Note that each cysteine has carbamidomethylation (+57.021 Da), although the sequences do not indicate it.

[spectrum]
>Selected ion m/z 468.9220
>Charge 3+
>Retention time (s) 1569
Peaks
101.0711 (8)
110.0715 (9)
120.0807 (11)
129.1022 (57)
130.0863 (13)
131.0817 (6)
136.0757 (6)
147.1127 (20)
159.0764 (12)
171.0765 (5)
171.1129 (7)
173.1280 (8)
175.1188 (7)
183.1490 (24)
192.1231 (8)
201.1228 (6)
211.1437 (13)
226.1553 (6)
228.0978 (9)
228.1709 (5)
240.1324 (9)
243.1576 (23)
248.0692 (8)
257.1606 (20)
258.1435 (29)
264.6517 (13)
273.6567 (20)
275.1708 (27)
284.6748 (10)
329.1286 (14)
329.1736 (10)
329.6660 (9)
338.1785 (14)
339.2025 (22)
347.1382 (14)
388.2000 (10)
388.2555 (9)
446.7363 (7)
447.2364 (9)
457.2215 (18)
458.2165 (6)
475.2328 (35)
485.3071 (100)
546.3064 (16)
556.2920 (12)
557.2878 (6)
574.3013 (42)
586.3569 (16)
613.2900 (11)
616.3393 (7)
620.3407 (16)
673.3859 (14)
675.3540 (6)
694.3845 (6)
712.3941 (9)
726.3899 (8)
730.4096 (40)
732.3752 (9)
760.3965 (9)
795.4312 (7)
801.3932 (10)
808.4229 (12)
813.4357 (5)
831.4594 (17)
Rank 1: KVCSVTGSTPIQK - 99%
Modified residues: only the fixed ones; Precursor mass error: -0.1 ppm; Matched intensity: 76%; Backbone bonds with an ion: 11 of 12; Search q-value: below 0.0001; Protein: ABC transporter substrate-binding protein (RAM_12015, A0A9R0NUI9); Neutral mass: 1403.744 Da; Order not fixed by the main ion series: K1-V2
Ions assigned: 485.3071 = y4, 129.1022 = y1-H2O, 574.3013 = b5, 730.4096 = y7, 475.2328 = b4, 258.1435 = y2-NH3, 275.1708 = y2, 243.1576 = y4²⁺, 339.2025 = int. PIQ, 257.1606 = y2-H2O, 147.1127 = y1, 457.2215 = b4-H2O, 831.4594 = y8, 586.3569 = y5, 546.3064 = a5, 673.3859 = y6, 347.1382 = int. VCS, 338.1785 = b6²⁺, 329.1286 = int. VCS-H2O, 211.1437 = b2-NH3, 130.0863 = y1-NH3, 556.2920 = b5-H2O, 159.0764 = int. TG, 801.3932 = b8-H2O, 388.2000 = b3, 329.1736 = b6-H2O²⁺, 284.6748 = y5-H2O²⁺, 447.2364 = a4, 712.3941 = y7-H2O, 388.2555 = y3, 732.3752 = b7, 329.6660 = b6-NH3²⁺, 101.0711 = immonium Q, 173.1280 = int. VT-CO, 248.0692 = int. CS, 131.0817 = int. TG-CO, 675.3540 = b6, 201.1228 = int. VT, 557.2878 = b11-NH3²⁺, 228.1709 = b2

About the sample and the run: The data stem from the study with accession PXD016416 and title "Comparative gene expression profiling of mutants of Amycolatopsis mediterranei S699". The specimen is from Amycolatopsis mediterranei S699. Sample details: material: cells. The digest was prepared with trypsin. The instrument was Q Exactive.